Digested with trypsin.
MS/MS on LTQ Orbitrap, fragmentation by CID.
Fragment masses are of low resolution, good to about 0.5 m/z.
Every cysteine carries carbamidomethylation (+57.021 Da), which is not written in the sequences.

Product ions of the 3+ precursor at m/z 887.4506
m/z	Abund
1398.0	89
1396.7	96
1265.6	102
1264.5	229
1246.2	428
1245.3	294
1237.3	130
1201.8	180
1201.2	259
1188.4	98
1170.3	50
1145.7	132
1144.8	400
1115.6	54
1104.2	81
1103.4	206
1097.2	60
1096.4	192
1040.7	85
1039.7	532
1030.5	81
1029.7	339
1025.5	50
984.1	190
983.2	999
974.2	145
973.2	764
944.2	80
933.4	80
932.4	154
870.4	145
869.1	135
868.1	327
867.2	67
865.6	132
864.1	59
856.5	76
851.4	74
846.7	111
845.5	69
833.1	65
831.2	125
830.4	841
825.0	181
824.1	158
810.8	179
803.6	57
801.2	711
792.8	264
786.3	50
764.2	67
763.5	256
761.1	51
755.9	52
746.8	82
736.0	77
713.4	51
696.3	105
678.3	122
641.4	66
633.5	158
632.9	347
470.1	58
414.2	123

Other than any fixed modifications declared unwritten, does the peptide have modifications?
No, nothing to report.

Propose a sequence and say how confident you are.
AVDSPLITEDQNIPEGHMALDIGPK, probability 0.99

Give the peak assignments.
414.2 [y4+], 470.1 [b5+], 632.9 [y12++], 678.3 [b7-H2O+], 696.3 [b7+], 713.4 [y7+], 746.8 [y14++], 763.5 [y21+++], 792.8 [y22+++], 810.8 [y15++], 864.1 [y24+++], 868.1 [y16++], 932.4 [y17++], 983.2 [y18++], 1039.7 [y19++], 1096.4 [y20++], 1144.8 [y21++], 1188.4 [y22++], 1264.5 [y12+], 1265.6 [y12+ isotope], 1396.7 [b13+]

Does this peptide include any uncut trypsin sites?
Zero.